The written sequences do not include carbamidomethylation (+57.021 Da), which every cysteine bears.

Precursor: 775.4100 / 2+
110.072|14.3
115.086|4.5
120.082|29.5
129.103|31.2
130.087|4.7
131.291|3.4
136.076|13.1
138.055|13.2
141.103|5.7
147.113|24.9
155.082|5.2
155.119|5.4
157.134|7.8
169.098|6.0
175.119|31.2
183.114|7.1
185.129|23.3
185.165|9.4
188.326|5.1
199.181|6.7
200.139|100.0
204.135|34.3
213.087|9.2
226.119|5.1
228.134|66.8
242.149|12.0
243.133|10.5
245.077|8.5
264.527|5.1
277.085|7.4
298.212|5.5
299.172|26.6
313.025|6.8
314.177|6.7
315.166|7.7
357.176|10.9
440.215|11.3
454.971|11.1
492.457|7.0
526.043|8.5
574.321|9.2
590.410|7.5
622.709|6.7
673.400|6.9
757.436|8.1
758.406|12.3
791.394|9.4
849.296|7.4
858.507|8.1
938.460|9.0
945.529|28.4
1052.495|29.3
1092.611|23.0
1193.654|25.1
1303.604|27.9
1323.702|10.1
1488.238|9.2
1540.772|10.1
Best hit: (carb)-AIETFSGKVELQGK (confidence 0.90)
Modified residues: carbamylation on the N-terminus; Precursor error: -6.0 ppm; Protein: Insulin-like growth factor 2 mRNA-binding protein 1 (IGF2BP1, Q9NZI8); Taxon: Homo sapiens; Neutral mass: 1548.805 Da; Residues the ladder does not order: A1-I2, G7-V9, E10-Q12
Annotation: 200.139 [a2], 228.134 [b2], 204.135 [y2], 129.103 [y1-H2O], 120.082 [imm. F], 945.529 [y9], 299.172 [int. LQG], 1193.654 [y11], 147.113 [y1], 1092.611 [y10], 242.149 [int. LQ], 440.215 [b4-H2O], 357.176 [b3], 243.133 [int. IE], 574.321 [y5], 858.507 [y8], 315.166 [y3-NH3], 130.087 [y1-NH3]

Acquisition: Origin (species): Homo sapiens. Recorded for this sample: strain: HEK293T; material: cells; method: Q Exactive, data-dependent MS/MS. Peptides were generated by digestion with trypsin. Fragmentation mode: HCD.